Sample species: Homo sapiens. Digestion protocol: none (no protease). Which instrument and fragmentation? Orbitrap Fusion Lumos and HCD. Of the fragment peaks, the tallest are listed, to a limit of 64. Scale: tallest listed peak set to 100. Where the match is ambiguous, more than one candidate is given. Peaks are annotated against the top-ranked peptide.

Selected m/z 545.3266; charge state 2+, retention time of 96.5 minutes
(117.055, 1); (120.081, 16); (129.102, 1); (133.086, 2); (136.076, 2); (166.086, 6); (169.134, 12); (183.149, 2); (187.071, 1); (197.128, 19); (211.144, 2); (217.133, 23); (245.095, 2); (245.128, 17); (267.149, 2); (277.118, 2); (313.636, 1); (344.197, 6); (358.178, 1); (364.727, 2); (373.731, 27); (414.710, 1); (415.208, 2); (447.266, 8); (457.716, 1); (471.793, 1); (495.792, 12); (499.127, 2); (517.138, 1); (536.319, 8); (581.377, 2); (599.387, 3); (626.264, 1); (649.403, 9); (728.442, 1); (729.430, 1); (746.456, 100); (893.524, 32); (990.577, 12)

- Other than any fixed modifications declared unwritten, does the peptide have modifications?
  No reportable modification.

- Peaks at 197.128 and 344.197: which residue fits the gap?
  That is a gap of 147.069, so it matches phenylalanine (F) (residue mass 147.068).

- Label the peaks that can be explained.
  120.08 is imm(F), 166.09 is y1+, 169.13 is a2+, 183.15 is int. PL-CO, 197.13 is b2+, 211.14 is int. PL, 217.13 is int. PF-CO, 245.13 is int. PF, 344.20 is b3+, 364.73 is y6-H2O++, 373.73 is y6++, 447.27 is y7++, 495.79 is y8++, 536.32 is y4+, 581.38 is int. PLTLR, 649.40 is y5+, 728.44 is y6-H2O+, 729.43 is y6-NH3+, 746.46 is y6+, 893.52 is y7+, 990.58 is y8+

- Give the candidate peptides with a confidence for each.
  VPFPLTLRF
Reliability: 99%

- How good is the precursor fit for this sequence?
  +0.4 ppm, based on a calculated m/z of 545.3264.

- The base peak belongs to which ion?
  The annotation at m/z 746.456 is y6+, which stands for the last 6 residues (PLTLRF), charge 1+.

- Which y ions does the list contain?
  y1, y4, y5, y6, y7 and y8.

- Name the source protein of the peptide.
  ER membrane protein complex subunit 3 (EMC3, Q9P0I2), residues 140 to 148.